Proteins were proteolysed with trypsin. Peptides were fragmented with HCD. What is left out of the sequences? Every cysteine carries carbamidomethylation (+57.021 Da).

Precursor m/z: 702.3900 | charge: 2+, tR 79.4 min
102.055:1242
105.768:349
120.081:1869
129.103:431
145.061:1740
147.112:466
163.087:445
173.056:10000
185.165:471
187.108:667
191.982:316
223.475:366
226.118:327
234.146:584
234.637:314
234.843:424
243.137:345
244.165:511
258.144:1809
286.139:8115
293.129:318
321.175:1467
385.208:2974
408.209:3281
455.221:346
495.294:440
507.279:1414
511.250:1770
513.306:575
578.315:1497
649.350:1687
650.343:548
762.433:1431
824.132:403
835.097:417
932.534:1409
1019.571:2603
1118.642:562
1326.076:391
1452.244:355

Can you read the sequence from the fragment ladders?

Precursor at m/z 702.3900 and 2+, hence neutral mass 1402.765 Da.

y series read C-terminus first; origin at water plus a proton (19.018):
y1 147.112: +128.094 = K
y2 234.146: +87.034 = S
y3 321.175: +87.029 = S
y4 408.209: +87.034 = S
y5 507.279: +99.070 = V
y6 578.315: +71.036 = A
y7 649.350: +71.035 = A
y8 762.433: +113.083 = L/I
y10 932.534: +170.101 = a gap that could be A + V, or G + L/I
y11 1019.571: +87.037 = S
y12 1118.642: +99.071 = V
The last y ion falls 285.13 short of MH+, which corresponds to a gap that could be E + R, or V + W

b series, N-terminal residue first, counted from a proton (1.007):
b 173.056: +172.049 = a gap that could be D + G
b 286.139: +113.083 = L/I
b 385.208: +99.069 = V

What the steps support is {172.049}LVS{170.101}LAAVSSSK; they leave the rest open. L is written for L/I.

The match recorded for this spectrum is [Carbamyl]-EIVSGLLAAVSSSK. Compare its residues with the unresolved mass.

172.049 = [Carbamyl]-E (calculated 172.048)
170.101 = GL (calculated 170.106)
The whole peptide comes to 1402.767 Da, against 1402.765 measured.

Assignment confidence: secure, 99%
Peak annotations:
102.06 → immonium E
129.10 → y(1)-H2O
145.06 → a(1)
147.11 → y(1)
173.06 → b(1)
187.11 → int. VS
234.15 → y(2)
258.14 → a(2)
286.14 → b(2)
321.18 → y(3)
385.21 → b(3)
408.21 → y(4)
507.28 → y(5)
511.25 → b(5)-H2O
578.32 → y(6)
649.35 → y(7)
762.43 → y(8)
932.53 → y(10)
1019.57 → y(11)
1118.64 → y(12)